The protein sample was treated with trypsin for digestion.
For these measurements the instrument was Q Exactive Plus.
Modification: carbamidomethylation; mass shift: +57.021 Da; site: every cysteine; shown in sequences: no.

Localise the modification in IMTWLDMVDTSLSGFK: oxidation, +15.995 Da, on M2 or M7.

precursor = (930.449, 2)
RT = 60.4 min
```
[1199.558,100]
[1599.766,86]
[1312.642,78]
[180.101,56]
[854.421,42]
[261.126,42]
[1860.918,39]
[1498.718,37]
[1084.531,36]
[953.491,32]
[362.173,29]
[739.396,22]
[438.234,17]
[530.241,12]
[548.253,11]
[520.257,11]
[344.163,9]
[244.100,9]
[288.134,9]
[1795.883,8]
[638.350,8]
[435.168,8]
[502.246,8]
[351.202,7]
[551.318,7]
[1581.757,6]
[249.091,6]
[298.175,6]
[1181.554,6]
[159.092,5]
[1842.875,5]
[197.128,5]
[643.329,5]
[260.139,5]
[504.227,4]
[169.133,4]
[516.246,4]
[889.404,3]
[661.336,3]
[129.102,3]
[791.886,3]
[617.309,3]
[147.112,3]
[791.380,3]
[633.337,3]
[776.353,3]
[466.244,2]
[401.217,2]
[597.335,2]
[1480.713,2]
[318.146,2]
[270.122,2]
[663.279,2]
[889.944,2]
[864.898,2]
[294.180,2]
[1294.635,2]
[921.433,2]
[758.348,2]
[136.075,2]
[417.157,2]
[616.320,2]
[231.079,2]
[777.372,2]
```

Checked against y11 at 1199.558, y12 at 1312.642 and y14 at 1599.766: M2 fits, no fit for M7. The peptide is IM(+15.99)TWLDMVDTSLSGFK, with the modification on M2.

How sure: secure, 99%
Ion assignments: y1 at 147.112, y2 at 294.180, y3 at 351.202, y4 at 438.234, y5 at 551.318, y6 at 638.350, y7 at 739.396, y8 at 854.421, y9 at 953.491, y10 at 1084.531, y11 at 1199.558, y12 at 1312.642, y13 at 1498.718, y14 at 1599.766, b2 at 261.126, b3 at 362.173, b4 at 548.253, b5 at 661.336, y1-H2O at 129.102, y11-H2O at 1181.554, y12-H2O at 1294.635, y13-H2O at 1480.713, y14-H2O at 1581.757, y14-H2O^2+ at 791.380, y15-H2O^2+ at 864.898, b2-CH4SO at 197.128, b3-CH4SO at 298.175, b3-H2O at 344.163, b4-H2O at 530.241, b5-CH4SO at 597.335, b5-H2O at 643.329, b6-H2O at 758.348, a4 at 520.257, a5 at 633.337, prec-H2O^2+ at 921.433, int. M(+15.99)T-H2O at 231.079, int. M(+15.99)T at 249.091, int. TW-CO at 260.139, int. TW-H2O at 270.122, int. TW at 288.134, int. TWL at 401.217, int. M(+15.99)TW-H2O at 417.157, int. M(+15.99)TW at 435.168, int. TWLD at 516.246, immonium W at 159.092, y14-H2O^2+ 13C at 791.886